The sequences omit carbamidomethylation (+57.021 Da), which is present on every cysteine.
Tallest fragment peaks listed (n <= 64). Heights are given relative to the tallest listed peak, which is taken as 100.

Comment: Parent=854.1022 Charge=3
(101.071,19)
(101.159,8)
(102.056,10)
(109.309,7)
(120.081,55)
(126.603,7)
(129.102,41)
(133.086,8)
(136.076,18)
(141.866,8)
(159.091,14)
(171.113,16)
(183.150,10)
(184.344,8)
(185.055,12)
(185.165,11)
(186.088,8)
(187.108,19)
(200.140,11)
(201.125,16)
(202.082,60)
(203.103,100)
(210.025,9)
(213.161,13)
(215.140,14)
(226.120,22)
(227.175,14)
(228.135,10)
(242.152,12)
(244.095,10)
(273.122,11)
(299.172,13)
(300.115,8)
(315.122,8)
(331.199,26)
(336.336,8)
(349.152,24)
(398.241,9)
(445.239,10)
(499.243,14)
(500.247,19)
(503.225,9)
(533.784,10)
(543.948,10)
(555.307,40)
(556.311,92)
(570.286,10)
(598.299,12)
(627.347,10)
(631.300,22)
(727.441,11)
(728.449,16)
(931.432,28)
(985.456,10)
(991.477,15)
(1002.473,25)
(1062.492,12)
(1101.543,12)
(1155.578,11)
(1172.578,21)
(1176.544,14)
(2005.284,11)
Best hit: SNFTAEDLLANLVAVANSVDANKPS (99%)
Mods: none; Chemical formula: C110H178N30O40; Mass error: +1.2 ppm; Bonds covered: 13 of 24; Measured neutral mass: 2559.285 Da; Termini: one end was not made by the enzyme; Residues whose order the peaks leave open: S1-N2, T4-L9, L12-V13, N17-V19, D20-A21, P24-S25
Fragment matches:
m/z 203.103: y2
m/z 331.199: y3
m/z 445.239: y4
m/z 631.300: y6
m/z 931.432: y9
m/z 1002.473: y10
m/z 1101.543: y11
m/z 1172.578: y12
m/z 202.082: b2
m/z 349.152: b3
m/z 991.477: b9
m/z 1062.492: b10
m/z 1176.544: b11
m/z 499.243: y5-NH3
m/z 985.456: y10-NH3
m/z 1155.578: y12-NH3
m/z 185.055: b2-NH3
m/z 503.225: b5-H2O
m/z 171.113: int(VA)
m/z 186.088: int(AN)
m/z 187.108: int(SV)
m/z 227.175: int(LL)
m/z 299.172: int(LAN)
m/z 102.056: E immonium
m/z 120.081: F immonium

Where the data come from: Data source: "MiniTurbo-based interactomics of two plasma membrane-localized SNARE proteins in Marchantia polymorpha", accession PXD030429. Species: Marchantia polymorpha. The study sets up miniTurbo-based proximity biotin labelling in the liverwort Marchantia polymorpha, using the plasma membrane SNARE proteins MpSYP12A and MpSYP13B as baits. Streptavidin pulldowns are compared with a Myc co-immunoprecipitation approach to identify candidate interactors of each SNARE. The digest was prepared with trypsin. For these measurements the instrument was Q Exactive and fragmentation was done by HCD.